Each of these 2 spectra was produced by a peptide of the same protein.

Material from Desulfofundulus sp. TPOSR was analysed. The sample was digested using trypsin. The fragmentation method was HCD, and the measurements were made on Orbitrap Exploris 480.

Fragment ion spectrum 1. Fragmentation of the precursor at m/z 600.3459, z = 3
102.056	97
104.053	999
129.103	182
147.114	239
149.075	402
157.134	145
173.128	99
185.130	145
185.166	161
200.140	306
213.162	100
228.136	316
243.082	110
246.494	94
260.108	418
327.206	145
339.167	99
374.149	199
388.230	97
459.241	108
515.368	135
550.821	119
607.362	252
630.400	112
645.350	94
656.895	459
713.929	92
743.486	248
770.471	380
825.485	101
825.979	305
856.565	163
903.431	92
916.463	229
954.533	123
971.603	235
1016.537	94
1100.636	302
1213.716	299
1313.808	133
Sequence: MQNIVLEDLIDRVLK
Estimated confidence: 99%
Peak identities:
102.056,immonium E
104.053,immonium M
129.103,y1-H2O+
147.114,y1+
185.166,int(IV-CO)
200.140,int(NI-CO)
213.162,int(IV)
228.136,int(NI)
243.082,b2-NH3+
260.108,b2+
327.206,int(NIV)
374.149,b3+
515.368,y4+
550.821,y9++
607.362,y10++
630.400,y5+
656.895,y11++
743.486,y6+
770.471,y13++
825.485,y14-H2O++
825.979,y14-NH3++
856.565,y7+
971.603,y8+
1100.636,y9+
1213.716,y10+

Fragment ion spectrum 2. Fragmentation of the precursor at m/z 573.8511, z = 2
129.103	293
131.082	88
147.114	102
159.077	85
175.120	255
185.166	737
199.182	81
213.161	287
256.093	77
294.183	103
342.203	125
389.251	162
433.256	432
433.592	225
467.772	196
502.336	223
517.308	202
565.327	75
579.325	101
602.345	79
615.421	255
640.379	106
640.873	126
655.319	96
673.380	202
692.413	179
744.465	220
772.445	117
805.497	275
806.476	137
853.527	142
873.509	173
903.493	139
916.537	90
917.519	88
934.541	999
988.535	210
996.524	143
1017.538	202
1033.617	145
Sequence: LVELIREFK
Estimated confidence: 99%
Peak identities:
129.103,y1-H2O+
147.114,y1+
185.166,a2+
213.161,b2+
294.183,y2+
342.203,b3+
467.772,y7++
517.308,y8++
579.325,y4+
692.413,y5+
805.497,y6+
916.537,y7-H2O+
917.519,y7-NH3+
934.541,y7+
1033.617,y8+

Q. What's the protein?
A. Probable nicotinate-nucleotide pyrophosphorylase [carboxylating] (SAMN02745219_01076, A0A1M6E041, Desulfofundulus thermosubterraneus).

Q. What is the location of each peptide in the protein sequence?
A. MQNIVLEDLIDRVLK (1-15), LVELIREFK (116-124).

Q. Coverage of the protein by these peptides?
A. Coverage 9% (24/281 residues).